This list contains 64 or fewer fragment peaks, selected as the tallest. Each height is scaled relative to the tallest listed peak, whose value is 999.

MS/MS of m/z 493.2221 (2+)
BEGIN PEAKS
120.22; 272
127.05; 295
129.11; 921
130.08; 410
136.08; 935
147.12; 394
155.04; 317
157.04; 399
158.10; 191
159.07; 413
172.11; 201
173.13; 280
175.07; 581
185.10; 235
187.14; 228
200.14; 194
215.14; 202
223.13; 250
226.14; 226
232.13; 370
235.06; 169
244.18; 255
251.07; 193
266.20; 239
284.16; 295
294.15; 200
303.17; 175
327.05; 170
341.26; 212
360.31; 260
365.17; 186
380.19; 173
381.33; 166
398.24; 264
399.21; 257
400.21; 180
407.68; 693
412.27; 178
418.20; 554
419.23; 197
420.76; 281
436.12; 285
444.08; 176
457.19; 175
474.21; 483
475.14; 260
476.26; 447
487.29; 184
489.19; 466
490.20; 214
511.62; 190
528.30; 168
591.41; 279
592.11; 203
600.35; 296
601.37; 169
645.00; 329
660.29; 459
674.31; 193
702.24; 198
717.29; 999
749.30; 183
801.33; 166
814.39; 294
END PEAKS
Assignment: GEPGGIT[+79.9663]FK - very high, 99%
Mods: phosphorylation on T7
Theoretical neutral mass: 984.4318 Da
Matched intensity: 22%
Cleavages seen: 6 of 8
Observed mass: 984.430 Da
Order not fixed by the main ion series: G1-E2, I6-T7
Peaks accounted for: 120.22 -> imm(F), 129.11 -> y1-H2O, 147.12 -> y1, 159.07 -> a2, 187.14 -> b2, 266.20 -> b3-H2O, 284.16 -> b3, 294.15 -> y2, 341.26 -> b4, 380.19 -> b5-H2O, 398.24 -> b5, 457.19 -> y3-H2O, 674.31 -> b7-H2O, 702.24 -> y6

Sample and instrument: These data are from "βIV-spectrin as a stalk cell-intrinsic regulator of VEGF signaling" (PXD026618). The sample under study is from Mus musculus. The sample: material: endothelial cells. The experiment used Orbitrap Fusion Lumos as its mass spectrometer. Fragment masses are of low resolution, good to about 0.5 m/z.